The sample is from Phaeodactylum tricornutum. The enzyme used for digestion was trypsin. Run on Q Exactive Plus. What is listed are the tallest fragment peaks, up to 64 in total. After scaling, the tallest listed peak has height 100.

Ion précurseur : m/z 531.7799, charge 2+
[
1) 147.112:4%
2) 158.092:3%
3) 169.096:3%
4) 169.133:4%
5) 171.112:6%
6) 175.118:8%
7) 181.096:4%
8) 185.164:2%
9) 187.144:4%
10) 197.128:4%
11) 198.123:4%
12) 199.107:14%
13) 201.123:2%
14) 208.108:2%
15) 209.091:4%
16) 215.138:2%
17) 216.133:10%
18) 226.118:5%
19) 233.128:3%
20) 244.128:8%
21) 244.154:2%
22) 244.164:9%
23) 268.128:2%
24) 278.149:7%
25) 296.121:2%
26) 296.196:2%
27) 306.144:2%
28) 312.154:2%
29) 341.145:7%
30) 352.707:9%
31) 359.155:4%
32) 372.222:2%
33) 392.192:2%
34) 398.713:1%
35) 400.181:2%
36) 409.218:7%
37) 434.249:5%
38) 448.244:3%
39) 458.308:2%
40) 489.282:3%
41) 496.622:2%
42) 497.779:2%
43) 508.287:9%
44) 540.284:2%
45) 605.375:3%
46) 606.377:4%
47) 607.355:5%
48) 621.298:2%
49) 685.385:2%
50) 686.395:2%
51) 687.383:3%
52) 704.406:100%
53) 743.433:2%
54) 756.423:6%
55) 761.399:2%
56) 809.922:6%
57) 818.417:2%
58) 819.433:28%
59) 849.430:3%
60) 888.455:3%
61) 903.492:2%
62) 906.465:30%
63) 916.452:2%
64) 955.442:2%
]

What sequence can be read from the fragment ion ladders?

Taking the precursor at m/z 531.7799 with its charge of 2+, we get a neutral mass of 1061.545 Da.

y ions in order from the C-terminus, measured from water plus a proton (19.018):
y1 175.118: +156.100 = R
y3 409.218: +234.100 = a gap that could be A + Y, or F + S, or H + P
y4 508.287: +99.069 = V
y5 607.355: +99.068 = V
y6 704.406: +97.051 = P
y7 819.433: +115.027 = D
y8 906.465: +87.032 = S
Last y ion to whole peptide (MH+): 156.09 = V with the terminal +57.02

Take a proton (1.007) as the start and read the b series from the N-terminus:
b2 244.128: +243.121 = a gap that could be D + K, or G + W, or R + S
b3 359.155: +115.027 = D

That gives (+57.02)-VSDPVV[234.100 Da]R; these steps do not settle the rest.

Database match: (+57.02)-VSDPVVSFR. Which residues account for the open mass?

SF accounts for the 234.100 gap (calc. 234.100).
Peptide mass: 1061.551 Da (calculated).

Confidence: 0.90
Peak annotations:
y6 704.406
y8 906.465
y7 819.433
a2 216.133
y4 508.287
y6^2 352.707
y1 175.118
b2 244.128
b3-H2O 341.145
y3 409.218
b2-H2O 226.118
y5 607.355
internal PV 197.128
internal PV-CO 169.133
b3 359.155
y6-NH3 687.383
y1-NH3 158.092
internal PVV 296.196
internal DPV 312.154
y6-H2O 686.395
y3-NH3 392.192